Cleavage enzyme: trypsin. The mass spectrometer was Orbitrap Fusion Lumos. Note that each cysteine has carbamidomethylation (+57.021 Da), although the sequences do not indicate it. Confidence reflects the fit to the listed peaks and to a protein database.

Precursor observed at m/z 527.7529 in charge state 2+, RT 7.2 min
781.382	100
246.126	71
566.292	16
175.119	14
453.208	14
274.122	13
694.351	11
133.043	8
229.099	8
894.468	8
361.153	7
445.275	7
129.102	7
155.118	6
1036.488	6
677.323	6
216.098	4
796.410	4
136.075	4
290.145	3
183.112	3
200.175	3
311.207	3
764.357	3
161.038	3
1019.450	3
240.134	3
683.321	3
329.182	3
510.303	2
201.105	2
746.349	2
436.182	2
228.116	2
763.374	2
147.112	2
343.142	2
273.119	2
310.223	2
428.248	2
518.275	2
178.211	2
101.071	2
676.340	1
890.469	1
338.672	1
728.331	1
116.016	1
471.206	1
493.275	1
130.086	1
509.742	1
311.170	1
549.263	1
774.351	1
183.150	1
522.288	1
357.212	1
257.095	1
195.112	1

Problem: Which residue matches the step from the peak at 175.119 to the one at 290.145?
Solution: The match is aspartate (D): gap 115.026, residue mass 115.027.

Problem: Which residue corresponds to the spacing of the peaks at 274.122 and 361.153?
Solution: The gap amounts to 87.031; the matching residue is serine (S) at residue mass 87.032.

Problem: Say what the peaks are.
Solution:
101.07 imm. Q
133.04 a1
136.08 imm. Y
175.12 y1
216.10 int. SQ
246.13 a2
273.12 y2-NH3
274.12 b2
290.15 y2
311.17 int. LSQ-H2O
329.18 int. LSQ
338.67 y5-H2O^2
343.14 b3-H2O
361.15 b3
436.18 y3-NH3
453.21 y3
471.21 b4-H2O
549.26 y4-NH3
566.29 y4
676.34 y5-H2O
677.32 y5-NH3
694.35 y5
763.37 y6-H2O
764.36 y6-NH3
781.38 y6
894.47 y7

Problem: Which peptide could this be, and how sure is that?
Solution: CLSQLYDR, 0.99

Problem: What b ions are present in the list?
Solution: b2 and b3.

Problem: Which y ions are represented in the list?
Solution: y1, y2, y3, y4, y5, y6 and y7.

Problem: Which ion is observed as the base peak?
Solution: The peak at m/z 781.382 is assigned to y6, which represents the last 6 residues (SQLYDR), charge 1+.